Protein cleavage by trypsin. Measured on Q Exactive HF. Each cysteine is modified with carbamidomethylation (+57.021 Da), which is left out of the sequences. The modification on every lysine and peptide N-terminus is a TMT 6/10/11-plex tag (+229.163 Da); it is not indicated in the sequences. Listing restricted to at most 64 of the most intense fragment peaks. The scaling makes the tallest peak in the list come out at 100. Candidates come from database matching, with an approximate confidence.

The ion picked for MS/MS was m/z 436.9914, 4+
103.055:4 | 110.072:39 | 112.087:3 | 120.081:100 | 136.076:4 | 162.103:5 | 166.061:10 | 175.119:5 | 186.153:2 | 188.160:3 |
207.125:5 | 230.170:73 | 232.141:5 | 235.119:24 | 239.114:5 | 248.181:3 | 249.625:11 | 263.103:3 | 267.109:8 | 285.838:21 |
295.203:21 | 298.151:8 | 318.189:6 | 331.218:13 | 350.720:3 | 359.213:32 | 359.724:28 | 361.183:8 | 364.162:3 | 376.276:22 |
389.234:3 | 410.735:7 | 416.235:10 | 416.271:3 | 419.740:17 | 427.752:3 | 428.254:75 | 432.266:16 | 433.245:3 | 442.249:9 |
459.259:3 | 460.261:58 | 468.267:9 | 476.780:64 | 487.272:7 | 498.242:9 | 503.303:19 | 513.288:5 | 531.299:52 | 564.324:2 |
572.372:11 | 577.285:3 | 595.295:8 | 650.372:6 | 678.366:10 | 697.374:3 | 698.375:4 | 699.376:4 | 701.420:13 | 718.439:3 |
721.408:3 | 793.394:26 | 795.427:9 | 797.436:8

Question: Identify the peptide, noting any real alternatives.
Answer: ETAFDPHEGRK, secure

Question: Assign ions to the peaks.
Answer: 376.276 = y(1); 295.203 = y(3)++; 718.439 = y(4); 359.724 = y(4)++; 428.254 = y(5)++; 285.838 = y(5)+++; 476.780 = y(6)++; 318.189 = y(6)+++; 359.213 = b(1); 460.261 = b(2); 531.299 = b(3); 678.366 = b(4); 793.394 = b(5); 572.372 = y(3)-NH3; 701.420 = y(4)-NH3; 350.720 = y(4)-H2O++; 419.740 = y(5)-NH3++; 468.267 = y(6)-NH3++; 442.249 = b(2)-H2O; 513.288 = b(3)-H2O; 331.218 = a(1); 432.266 = a(2); 503.303 = a(3); 650.372 = a(4); 207.125 = int PH-CO; 235.119 = int PH; 239.114 = int HE-CO; 263.103 = int FD; 267.109 = int HE; 364.162 = int PHE; 577.285 = int PHEGR; 110.072 = imm H; 112.087 = imm R-NH3; 120.081 = imm F; 230.170 = intact tag

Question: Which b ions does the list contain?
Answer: b1, b2, b3, b4 and b5.

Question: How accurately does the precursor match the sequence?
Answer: From the calculated m/z, 436.9900, an error of +3.2 ppm follows.